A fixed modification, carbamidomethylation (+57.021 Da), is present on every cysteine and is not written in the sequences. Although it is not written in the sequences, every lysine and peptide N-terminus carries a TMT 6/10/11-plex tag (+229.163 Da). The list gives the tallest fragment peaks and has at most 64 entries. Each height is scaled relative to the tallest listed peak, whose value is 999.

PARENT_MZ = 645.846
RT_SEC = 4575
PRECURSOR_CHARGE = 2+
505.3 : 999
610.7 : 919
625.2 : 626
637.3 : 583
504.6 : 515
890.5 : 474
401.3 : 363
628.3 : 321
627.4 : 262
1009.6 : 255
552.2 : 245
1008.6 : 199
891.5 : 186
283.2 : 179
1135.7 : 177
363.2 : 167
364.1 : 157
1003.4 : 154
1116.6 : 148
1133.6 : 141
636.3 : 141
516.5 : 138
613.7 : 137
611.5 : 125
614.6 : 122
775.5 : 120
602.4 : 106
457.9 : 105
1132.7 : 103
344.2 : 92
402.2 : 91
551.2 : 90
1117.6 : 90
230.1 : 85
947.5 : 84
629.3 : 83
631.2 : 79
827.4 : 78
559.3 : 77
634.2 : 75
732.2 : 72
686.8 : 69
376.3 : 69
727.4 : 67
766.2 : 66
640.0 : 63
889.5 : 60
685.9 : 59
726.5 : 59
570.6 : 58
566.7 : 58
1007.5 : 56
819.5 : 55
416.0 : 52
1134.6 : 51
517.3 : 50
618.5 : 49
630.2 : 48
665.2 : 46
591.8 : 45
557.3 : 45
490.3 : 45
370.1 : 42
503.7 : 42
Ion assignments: [(401.3, "y3"), (516.5, "y4"), (819.5, "y7"), (947.5, "y8"), (344.2, "b1"), (559.3, "b3"), (775.5, "b5"), (890.5, "b6"), (1003.4, "b7"), (1116.6, "b8"), (627.4, "y5-H2O"), (628.3, "b4-H2O or y5-NH3"), (637.3, "precursor-H2O 2+"), (402.2, "y3 iso1"), (517.3, "y4 iso1"), (891.5, "b6 iso1"), (1117.6, "b8 iso1")]
Ranked matches:
1) NQSSEDILR	99%
Modifications: only the fixed ones
Chemical formula: C50[13C]4H92N15[15N]O20
Bond coverage: 7 of 8
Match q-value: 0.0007
Precursor neutral mass: 1289.677 Da
Residues whose order the peaks leave open: S4-E5

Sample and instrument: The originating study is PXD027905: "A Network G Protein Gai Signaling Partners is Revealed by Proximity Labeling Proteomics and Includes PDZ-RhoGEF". Origin (species): Homo sapiens. Digestion was done with trypsin. The instrument in this experiment was Orbitrap Fusion; ions were fragmented by CID. The fragment scans are low resolution (about ±0.5 m/z).